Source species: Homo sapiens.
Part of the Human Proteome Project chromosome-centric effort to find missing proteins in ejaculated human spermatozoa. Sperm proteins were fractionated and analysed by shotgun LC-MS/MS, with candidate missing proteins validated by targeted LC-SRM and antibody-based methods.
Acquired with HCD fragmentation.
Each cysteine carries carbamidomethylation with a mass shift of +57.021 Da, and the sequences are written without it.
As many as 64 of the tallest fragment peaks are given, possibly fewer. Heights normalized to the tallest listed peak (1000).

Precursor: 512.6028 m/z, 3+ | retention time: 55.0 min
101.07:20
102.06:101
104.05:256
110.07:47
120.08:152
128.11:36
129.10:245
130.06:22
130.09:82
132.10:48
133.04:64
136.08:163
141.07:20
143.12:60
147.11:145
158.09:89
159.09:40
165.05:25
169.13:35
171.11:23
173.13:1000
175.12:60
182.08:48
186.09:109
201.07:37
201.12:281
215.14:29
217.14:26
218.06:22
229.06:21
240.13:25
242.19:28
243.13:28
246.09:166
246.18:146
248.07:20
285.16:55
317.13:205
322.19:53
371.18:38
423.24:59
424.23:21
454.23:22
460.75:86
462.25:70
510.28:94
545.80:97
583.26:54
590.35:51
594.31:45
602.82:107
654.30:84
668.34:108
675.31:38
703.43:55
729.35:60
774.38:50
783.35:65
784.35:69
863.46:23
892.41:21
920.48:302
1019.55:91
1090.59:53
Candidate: SLMNAVGCLKSEVK
Confidence: 0.99
Elemental formula: C64H114N18O21S2 | Monoisotopic mass: 1534.7847 Da | Matched intensity: 73% | Bonds covered: 11 of 13 | Measured neutral mass: 1534.787 Da | Order not fixed by the main ion series: S1-L2, S11-E12
Labelled peaks: 102.06 is Imm-E | 104.05 is Imm-M | 129.10 is y1-H2O | 130.09 is y1-NH3 | 133.04 is Imm-C(cam) | 143.12 is int AV-CO | 147.11 is y1 | 158.09 is int NA-CO | 171.11 is int AV | 173.13 is a2 | 186.09 is int NA | 201.12 is b2 | 218.06 is int GC | 242.19 is int LK | 246.09 is int MN | 246.18 is y2 | 285.16 is int NAV | 317.13 is int MNA | 460.75 is y8++ | 462.25 is y4 | 510.28 is y9++ | 545.80 is y10++ | 590.35 is y5 | 594.31 is y11-NH3++ | 602.82 is y11++ | 668.34 is y12++ | 703.43 is y6 | 863.46 is y7 | 920.48 is y8 | 1019.55 is y9 | 1090.59 is y10